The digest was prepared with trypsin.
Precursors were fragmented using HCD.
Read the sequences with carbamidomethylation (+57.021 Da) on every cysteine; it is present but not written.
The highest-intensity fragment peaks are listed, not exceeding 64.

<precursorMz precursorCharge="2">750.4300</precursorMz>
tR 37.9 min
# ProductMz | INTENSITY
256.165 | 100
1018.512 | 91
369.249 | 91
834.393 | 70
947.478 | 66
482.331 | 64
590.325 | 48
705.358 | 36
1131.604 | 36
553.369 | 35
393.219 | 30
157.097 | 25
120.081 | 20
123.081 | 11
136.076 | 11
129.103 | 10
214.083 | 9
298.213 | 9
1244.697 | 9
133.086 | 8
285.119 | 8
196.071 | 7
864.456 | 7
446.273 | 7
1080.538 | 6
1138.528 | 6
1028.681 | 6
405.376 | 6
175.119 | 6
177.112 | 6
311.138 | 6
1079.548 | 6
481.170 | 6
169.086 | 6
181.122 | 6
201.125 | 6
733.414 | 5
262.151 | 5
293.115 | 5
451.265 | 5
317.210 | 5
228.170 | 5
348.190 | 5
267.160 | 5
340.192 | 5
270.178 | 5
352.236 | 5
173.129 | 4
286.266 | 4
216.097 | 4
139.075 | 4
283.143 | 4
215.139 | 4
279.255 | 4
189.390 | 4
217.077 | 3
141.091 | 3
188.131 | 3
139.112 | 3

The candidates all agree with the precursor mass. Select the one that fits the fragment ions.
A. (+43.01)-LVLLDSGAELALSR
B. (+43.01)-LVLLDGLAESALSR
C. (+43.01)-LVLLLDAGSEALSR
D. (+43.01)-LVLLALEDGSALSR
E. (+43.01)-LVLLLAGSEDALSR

(D)

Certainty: 99%
Fragment ions: 129.10: a1, 157.10: b1, 173.13: internal-LS-CO, 175.12: y1, 201.13: internal-LS, 216.10: internal-GSA, 228.17: a2, 256.17: b2, 262.15: y2, 298.21: internal-LLA, 369.25: b3, 446.27: y4, 482.33: b4, 553.37: b5, 590.33: y6, 705.36: y7, 834.39: y8, 947.48: y9, 1018.51: y10, 1131.60: y11, 1244.70: y12